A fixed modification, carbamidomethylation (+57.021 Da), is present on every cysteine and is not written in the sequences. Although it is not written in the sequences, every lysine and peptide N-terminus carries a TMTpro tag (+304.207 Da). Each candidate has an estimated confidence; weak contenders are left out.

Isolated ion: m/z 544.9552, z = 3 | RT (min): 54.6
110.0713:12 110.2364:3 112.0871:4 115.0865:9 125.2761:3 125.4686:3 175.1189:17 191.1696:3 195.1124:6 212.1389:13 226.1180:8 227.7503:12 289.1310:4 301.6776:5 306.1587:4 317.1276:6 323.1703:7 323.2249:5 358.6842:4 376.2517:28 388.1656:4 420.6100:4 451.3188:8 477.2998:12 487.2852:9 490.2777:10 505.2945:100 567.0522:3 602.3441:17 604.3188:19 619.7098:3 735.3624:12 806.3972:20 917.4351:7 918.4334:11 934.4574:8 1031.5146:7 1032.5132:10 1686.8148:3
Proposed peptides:
1. AEPPQAMNALMR | 99%
Mods: only the fixed ones
Chemical formula: C63[13C]7H118N18[15N]2O20S2
Theoretical neutral mass: 1631.8448 Da
Share of listed intensity explained: 73%
Protein match: Interleukin enhancer-binding factor 3 (ILF3, Q12906)
Peak assignments: 505.2945 [b2], 376.2517 [b1], 806.3972 [y7], 604.3188 [y5], 602.3441 [b3], 175.1189 [y1], 477.2998 [a2], 735.3624 [y6], 490.2777 [y4], 487.2852 [b2-H2O], 934.4574 [y8], 226.1180 [int PQ], 917.4351 [y8-NH3], 323.1703 [int PPQ], 1031.5146 [y9], 195.1124 [int PP], 317.1276 [int AMN], 388.1656 [int AMNA], 306.1587 [y2], 112.0871 [imm(R-NH3)], 289.1310 [y2-NH3]

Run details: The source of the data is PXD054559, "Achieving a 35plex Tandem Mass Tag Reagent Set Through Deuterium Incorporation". Sample source (organism): Homo sapiens. Sample details: material: cells. Digestion enzyme: trypsin. Fragmentation mode: HCD.